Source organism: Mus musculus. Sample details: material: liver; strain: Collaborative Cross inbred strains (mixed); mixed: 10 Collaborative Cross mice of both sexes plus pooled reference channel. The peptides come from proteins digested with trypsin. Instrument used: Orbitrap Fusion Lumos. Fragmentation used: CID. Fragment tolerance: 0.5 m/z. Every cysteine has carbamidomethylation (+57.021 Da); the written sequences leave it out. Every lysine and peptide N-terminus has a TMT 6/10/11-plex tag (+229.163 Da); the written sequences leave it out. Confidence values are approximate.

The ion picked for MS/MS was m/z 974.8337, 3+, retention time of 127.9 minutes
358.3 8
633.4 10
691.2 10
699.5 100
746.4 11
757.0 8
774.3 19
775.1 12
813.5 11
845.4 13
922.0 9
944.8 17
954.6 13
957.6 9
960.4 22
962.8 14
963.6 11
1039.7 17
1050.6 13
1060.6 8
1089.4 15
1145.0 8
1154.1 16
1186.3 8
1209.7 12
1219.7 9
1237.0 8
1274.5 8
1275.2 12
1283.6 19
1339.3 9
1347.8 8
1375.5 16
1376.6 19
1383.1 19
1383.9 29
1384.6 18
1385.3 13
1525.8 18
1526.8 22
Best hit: QQFLVYCEIDGSGNGWTVLQK, carrying a sodium ion in place of a proton (+21.982 Da) at an undetermined site
Assignment confidence: tentative, 40%
Observed mass: 2921.479 Da
Annotation: b1 or y1-H2O 358.3, b3 633.4, y4-NH3 699.5, b4 746.4, y12++ 757.0, b10++ 774.3, y13++ 813.5, b5 845.4, b15++ 960.4, y16++ 1039.7, y7 1060.6, y17++ 1089.4, y11 1375.5